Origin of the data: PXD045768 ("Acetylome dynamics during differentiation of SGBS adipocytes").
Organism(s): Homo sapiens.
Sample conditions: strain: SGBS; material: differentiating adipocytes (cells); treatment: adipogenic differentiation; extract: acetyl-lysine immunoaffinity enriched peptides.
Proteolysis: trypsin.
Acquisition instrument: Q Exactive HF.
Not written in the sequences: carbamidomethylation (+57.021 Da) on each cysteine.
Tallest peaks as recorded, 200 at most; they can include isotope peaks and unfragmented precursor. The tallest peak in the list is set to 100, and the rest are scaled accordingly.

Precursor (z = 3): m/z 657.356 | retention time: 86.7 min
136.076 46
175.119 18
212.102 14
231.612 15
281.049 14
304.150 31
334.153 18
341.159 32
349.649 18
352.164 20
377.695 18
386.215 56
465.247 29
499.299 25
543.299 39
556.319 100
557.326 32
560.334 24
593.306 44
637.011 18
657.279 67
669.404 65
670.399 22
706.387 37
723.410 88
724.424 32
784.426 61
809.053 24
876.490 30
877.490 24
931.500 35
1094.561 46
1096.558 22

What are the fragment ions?
136.08 imm. Y | 175.12 y1 | 212.10 internal-PN | 334.15 b3-H2O | 352.16 b3 | 386.22 y3 | 465.25 b4 | 499.30 y4 | 556.32 y5 | 557.33 y5 13C | 593.31 b5 | 669.40 y6 | 706.39 b6 | 784.43 y7 | 876.49 b7 | 877.49 b7 13C | 931.50 y8 | 1094.56 y9

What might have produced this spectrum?
1. HVDIQLK[Acetyl]YFDLGLPNR: secure

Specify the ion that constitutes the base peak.
m/z 556.319, ion y5, the last 5 residues (GLPNR), charge 1+.

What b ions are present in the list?
b3, b4, b5, b6 and b7.

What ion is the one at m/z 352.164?
m/z 352.164 = b3; the first 3 residues (HVD), charge 1+.

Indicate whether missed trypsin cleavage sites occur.
Count: 0.